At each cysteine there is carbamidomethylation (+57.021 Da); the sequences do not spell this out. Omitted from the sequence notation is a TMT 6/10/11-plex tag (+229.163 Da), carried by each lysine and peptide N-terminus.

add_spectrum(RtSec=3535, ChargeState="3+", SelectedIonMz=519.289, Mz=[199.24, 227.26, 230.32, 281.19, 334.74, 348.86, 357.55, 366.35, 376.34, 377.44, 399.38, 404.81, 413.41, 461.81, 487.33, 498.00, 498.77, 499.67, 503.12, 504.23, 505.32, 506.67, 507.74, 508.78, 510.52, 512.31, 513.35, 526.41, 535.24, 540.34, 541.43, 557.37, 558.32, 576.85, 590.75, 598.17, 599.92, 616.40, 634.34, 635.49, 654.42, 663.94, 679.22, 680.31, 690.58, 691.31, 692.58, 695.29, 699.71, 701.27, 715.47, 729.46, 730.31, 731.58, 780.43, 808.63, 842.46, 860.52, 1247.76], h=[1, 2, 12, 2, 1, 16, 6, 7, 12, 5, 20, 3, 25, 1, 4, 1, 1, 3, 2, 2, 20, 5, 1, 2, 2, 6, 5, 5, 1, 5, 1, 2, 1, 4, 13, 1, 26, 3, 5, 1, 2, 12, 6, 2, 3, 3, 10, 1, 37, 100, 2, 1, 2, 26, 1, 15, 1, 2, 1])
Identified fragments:
mz,ion
376.34,y1
505.32,y2
634.34,y3
731.58,y4
366.35,y4^2
860.52,y5
540.34,b2
348.86,b3^2
413.41,b4^2
526.41,b6^2
487.33,y2-18
616.40,y3-18
512.31,a2
590.75,b7^2 or y7^2
541.43,b2 13C
635.49,y3 13C
Candidates:
  FYREPEEK | very high
PTMs: only the fixed ones; Monoisotopic mass: 1554.8448 Da; Intensity explained: 33%; Bonds covered: 6 of 7; Source protein: Small ribosomal subunit protein uS2 (PAPYR_6278, A0ABQ8UFG5); Organism: Paratrimastix pyriformis; Measured neutral mass: 1554.845 Da

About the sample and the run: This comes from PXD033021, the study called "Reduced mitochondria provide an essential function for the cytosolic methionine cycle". organism=Paratrimastix pyriformis. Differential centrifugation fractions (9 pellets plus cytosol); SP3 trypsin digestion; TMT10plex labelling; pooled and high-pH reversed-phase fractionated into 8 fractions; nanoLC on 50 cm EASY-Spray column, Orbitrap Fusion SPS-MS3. Recorded for this sample: material: cells; tmt channels: differential centrifugation subcellular fractions (LOPIT). Enzyme used for proteolysis: trypsin. The mass spectrometer used was Orbitrap Fusion, with CID as the fragmentation method. Fragment m/z values are accurate only to about 0.5.